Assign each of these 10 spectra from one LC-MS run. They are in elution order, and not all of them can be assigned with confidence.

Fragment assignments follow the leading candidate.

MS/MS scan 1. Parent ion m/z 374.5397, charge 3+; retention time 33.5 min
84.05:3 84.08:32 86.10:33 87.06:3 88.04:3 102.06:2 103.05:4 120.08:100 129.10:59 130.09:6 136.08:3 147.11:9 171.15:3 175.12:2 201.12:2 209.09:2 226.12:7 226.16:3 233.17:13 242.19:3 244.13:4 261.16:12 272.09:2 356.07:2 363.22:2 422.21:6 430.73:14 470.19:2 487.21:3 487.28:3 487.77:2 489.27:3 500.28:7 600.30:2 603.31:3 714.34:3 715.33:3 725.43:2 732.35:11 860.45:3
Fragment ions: 147.11 = y1, 489.27 = y4, 603.31 = y5, 732.35 = y6, 261.16 = b2, 860.45 = b7, 430.73 = b7(2+), 129.10 = y1-18, 130.09 = y1-17, 244.13 = y2-17, 714.34 = y6-18, 715.33 = y6-17, 500.28 = b4-18, 422.21 = b7-17(2+), 233.17 = a2, 242.19 = internal-IK, 487.21 = internal-KEND, 84.05 = imm E-18, 84.08 = imm K-17, 86.10 = imm L/I, 87.06 = imm N, 88.04 = imm D, 102.06 = imm E, 120.08 = imm F
Peptide: FIKENDLNK picked at isotope +1, probability 99%
Modified residues: none
Share of listed intensity explained: 88%
Organism: Segatella baroniae

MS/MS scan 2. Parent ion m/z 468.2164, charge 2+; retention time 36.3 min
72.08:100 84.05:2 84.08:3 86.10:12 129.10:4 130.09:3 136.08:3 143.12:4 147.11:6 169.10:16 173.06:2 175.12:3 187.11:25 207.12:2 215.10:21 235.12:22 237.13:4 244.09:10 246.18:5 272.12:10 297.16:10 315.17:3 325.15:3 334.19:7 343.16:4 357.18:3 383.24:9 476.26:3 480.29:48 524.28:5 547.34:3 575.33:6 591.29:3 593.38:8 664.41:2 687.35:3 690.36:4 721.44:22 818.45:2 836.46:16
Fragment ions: 175.12 = y1, 524.28 = y4, 687.35 = y5, 72.08 = imm V, 136.08 = imm Y
Peptide: M(ox)TYSYVR, probability 45%

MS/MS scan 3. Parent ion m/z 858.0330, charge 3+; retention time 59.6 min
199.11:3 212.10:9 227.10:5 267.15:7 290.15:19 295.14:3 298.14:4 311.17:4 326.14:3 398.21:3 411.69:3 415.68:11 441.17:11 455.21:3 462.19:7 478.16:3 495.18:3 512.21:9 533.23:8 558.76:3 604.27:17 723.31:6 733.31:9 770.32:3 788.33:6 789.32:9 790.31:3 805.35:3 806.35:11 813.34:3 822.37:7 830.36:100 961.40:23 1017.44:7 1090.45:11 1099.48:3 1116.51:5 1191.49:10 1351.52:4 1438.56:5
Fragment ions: 290.15 = y2, 462.19 = y4, 533.23 = y5, 604.27 = y6, 733.31 = y7, 830.36 = y8, 415.68 = y8(2+), 961.40 = y9, 1090.45 = y10, 1191.49 = y11, 1351.52 = y12, 1438.56 = y13, 295.14 = b2, 806.35 = b7, 813.34 = y8-17, 789.32 = b7-17, 267.15 = a2, 199.11 = internal-PE-28, 212.10 = internal-PN, 227.10 = internal-PE, 298.14 = internal-PEA, 326.14 = internal-PNN, 398.21 = internal-AP(ox)NV, 441.17 = internal-PNND, 478.16 = internal-SC(cam)TE, 512.21 = internal-PNNDA
Peptide: FFPNNDAP(ox)NVSC(cam)TEMPEAAGDDR picked at isotope +2, probability 90%
Modified residues: oxidation on P8 and carbamidomethylation on C12
Share of listed intensity explained: 84%
Organism: Segatella baroniae

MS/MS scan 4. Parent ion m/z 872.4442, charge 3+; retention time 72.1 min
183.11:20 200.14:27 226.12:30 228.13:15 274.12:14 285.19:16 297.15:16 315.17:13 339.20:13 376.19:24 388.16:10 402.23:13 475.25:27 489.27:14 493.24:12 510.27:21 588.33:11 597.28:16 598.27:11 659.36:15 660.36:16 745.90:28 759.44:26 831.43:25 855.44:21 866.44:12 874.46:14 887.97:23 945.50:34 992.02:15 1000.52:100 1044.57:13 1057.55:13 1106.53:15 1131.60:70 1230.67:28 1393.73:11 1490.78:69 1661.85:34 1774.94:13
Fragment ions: 759.44 = y6, 874.46 = y7, 945.50 = y8, 1044.57 = y9, 1131.60 = y10, 1230.67 = y11, 1393.73 = y12, 1490.78 = y13, 745.90 = y13(2+), 1661.85 = y15, 831.43 = y15(2+), 1774.94 = y16, 887.97 = y16(2+), 1000.52 = y18(2+), 1057.55 = y19(2+), 228.13 = b2, 315.17 = b3, 992.02 = y18-17(2+), 297.15 = b3-18, 597.28 = b5-18, 1106.53 = b10-18, 200.14 = a2, 866.44 = prec-17(3+), 226.12 = internal-PQ, 274.12 = internal-SW, 339.20 = internal-PQI, 388.16 = internal-SWN, 510.27 = internal-PQIGN
Peptide: QVSWNPQIGNPYVSVADKELVDR picked at isotope +1, probability 99%
Modified residues: none
Share of listed intensity explained: 78%
Organism: Segatella baroniae

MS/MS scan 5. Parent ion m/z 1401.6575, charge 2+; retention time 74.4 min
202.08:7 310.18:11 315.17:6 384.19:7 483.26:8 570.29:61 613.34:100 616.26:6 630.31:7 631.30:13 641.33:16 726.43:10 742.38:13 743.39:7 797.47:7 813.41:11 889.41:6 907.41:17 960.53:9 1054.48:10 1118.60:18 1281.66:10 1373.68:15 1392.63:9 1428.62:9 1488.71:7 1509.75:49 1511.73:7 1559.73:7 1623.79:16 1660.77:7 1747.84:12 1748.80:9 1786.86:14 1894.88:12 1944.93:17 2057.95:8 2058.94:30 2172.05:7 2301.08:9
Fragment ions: 310.18 = y2, 570.29 = y4, 641.33 = y5, 742.38 = y6, 813.41 = y7, 1373.68 = y12, 1488.71 = y13, 1559.73 = y14, 1660.77 = y15, 1894.88 = y17, 2057.95 = y18, 2301.08 = y20, 202.08 = b2, 315.17 = b3, 616.26 = b6, 907.41 = b8, 1054.48 = b9, 1428.62 = b13, 889.41 = b8-18, 1392.63 = prec-17(2+), 2058.94 = y18 13C
Peptide: SNIDADKYFSTADGFENLATAPYYK picked at isotope +1, probability 99%
Modified residues: none
Share of listed intensity explained: 46%
Organism: Segatella baroniae

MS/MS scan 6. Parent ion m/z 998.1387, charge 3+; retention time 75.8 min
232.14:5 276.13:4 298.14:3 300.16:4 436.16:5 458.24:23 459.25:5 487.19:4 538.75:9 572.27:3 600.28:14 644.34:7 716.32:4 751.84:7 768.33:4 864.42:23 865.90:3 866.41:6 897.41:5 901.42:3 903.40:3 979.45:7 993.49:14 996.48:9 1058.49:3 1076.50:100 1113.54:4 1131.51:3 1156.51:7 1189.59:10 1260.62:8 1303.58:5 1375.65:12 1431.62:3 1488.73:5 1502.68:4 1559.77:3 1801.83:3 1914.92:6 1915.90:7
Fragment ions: 232.14 = y2, 458.24 = y4, 644.34 = y6, 864.42 = y8, 979.45 = y9, 1076.50 = y10, 538.75 = y10(2+), 1189.59 = y11, 1260.62 = y12, 1375.65 = y13, 1488.73 = y14, 1559.77 = y15, 487.19 = b4, 600.28 = b5, 897.41 = b8, 996.48 = b9, 1156.51 = b10, 1303.58 = b11, 716.32 = b12(2+), 1502.68 = b13, 751.84 = b13(2+), 865.90 = b15(2+), 1801.83 = b16, 901.42 = b16(2+), 1914.92 = b17, 1058.49 = y10-18, 276.13 = internal-FQ, 298.14 = internal-PAE, 300.16 = internal-AEV, 436.16 = internal-C(cam)FQ
Peptide: YEGHIPAEVC(cam)FQALDALPDGYSVPEGR picked at isotope +2, probability 99%
Modified residues: carbamidomethylation on C10
Share of listed intensity explained: 85%
Organism: Segatella baroniae

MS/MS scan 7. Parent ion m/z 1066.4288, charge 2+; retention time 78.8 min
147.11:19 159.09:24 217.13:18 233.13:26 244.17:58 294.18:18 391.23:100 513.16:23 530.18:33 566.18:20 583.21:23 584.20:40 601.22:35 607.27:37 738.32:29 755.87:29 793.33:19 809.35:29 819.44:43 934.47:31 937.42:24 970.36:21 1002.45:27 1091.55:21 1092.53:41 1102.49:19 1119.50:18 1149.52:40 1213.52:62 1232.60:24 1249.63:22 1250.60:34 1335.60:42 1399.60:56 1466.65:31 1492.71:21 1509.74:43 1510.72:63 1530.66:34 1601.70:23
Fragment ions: 147.11 = y1, 244.17 = y2, 607.27 = y5, 738.32 = y6, 809.35 = y7, 937.42 = y8, 1213.52 = y10, 1399.60 = y11, 1530.66 = y12, 1601.70 = y13, 530.18 = b6, 601.22 = b7, 1002.45 = y9-64, 1149.52 = y10-64, 1335.60 = y11-64, 1466.65 = y12-64, 513.16 = b6-17, 583.21 = b7-18, 584.20 = b7-17, 159.09 = imm W
Peptide: DDGGNAAMWFEQAMTM(ox)DPK picked at isotope +1, probability 98%
Modified residues: oxidation on M16
Share of listed intensity explained: 52%
Organism: Segatella baroniae

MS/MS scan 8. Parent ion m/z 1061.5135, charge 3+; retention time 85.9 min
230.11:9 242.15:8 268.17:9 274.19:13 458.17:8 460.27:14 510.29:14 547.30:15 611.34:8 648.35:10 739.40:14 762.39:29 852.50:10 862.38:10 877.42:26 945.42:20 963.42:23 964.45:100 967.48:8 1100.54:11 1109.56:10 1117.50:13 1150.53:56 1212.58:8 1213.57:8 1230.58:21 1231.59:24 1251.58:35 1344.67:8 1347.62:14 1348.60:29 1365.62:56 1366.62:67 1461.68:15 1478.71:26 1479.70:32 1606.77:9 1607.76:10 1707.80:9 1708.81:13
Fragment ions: 274.19 = y2, 460.27 = y3, 547.30 = y4, 648.35 = y5, 762.39 = y6, 877.42 = y7, 964.45 = y8, 1150.53 = y9, 1251.58 = y10, 1365.62 = y11, 1478.71 = y12, 1606.77 = y13, 1707.80 = y14, 242.15 = b2, 862.38 = b8, 963.42 = b9, 1117.50 = b11, 1230.58 = b12, 1347.62 = y11-18, 1348.60 = y11-17, 1461.68 = y12-17, 1100.54 = y19-17(2+), 945.42 = b9-18, 1212.58 = b12-18, 1213.57 = b12-17, 230.11 = internal-TQ, 268.17 = internal-PGI, 510.29 = internal-PGILE, 611.34 = internal-PGILET, 1231.59 = b12 13C, 1366.62 = y11 13C, 1479.70 = y12 13C, 1708.81 = y14 13C
Peptide: LQGGPMDYTPGILETQLNTWSDNTSWVR picked at isotope +3, probability 98%
Modified residues: none
Share of listed intensity explained: 92%
Organism: Segatella baroniae

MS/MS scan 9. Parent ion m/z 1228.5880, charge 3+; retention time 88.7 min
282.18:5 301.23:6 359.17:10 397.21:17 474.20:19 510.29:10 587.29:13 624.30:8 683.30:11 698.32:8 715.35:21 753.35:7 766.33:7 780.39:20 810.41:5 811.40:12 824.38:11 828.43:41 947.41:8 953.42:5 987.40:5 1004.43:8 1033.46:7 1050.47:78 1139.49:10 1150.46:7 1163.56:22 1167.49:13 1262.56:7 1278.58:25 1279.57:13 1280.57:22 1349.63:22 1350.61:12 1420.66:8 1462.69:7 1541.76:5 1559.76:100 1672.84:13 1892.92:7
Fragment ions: 624.30 = y5, 753.35 = y6, 824.38 = y7, 953.42 = y8, 1050.47 = y9, 1163.56 = y10, 1278.58 = y11, 1349.63 = y12, 1462.69 = y13, 1559.76 = y14, 780.39 = y14(2+), 1672.84 = y15, 1892.92 = y17, 359.17 = b3, 474.20 = b4, 587.29 = b5, 715.35 = b6, 828.43 = b7, 1033.46 = y9-17, 1541.76 = y14-18, 698.32 = b6-17, 810.41 = b7-18, 811.40 = b7-17, 282.18 = internal-PLA, 397.21 = internal-PLAD, 510.29 = internal-PLADL
Peptide: NMLDIQIP(ox)LDNNETYGYLPLADLPEAEYNAEK picked at isotope +1, probability 99%
Modified residues: oxidation on P8
Share of listed intensity explained: 79%
Organism: Segatella baroniae

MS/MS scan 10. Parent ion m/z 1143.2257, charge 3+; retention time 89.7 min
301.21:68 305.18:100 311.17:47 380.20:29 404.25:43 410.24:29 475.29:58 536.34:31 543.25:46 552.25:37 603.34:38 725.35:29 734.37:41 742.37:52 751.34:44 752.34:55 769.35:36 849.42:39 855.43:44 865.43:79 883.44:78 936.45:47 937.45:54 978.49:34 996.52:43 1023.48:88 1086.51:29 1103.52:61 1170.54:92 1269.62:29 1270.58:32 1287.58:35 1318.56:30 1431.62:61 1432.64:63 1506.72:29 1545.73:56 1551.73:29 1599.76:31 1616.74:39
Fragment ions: 305.18 = y3, 404.25 = y4, 475.29 = y5, 603.34 = y6, 849.42 = y8, 936.45 = y9, 1023.48 = y10, 1170.54 = y11, 1431.62 = y13, 311.17 = b3, 1103.52 = b10, 1287.58 = b12, 380.20 = b4-18, 543.25 = b5-18, 1086.51 = b10-17, 1270.58 = b12-17, 410.24 = internal-PVVN, 937.45 = y9 13C
Peptide: NPVSYTVNNNPSPVVNIALNM(ox)FSSDMQAVTGK picked at isotope +3, probability 80%

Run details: This sample is of Segatella baroniae B14 origin. Sample details: strain: B14; material: cells; medium: M2-B. Digestion protease: trypsin. The measurements used Q Exactive HF as the mass spectrometer and HCD for fragmentation.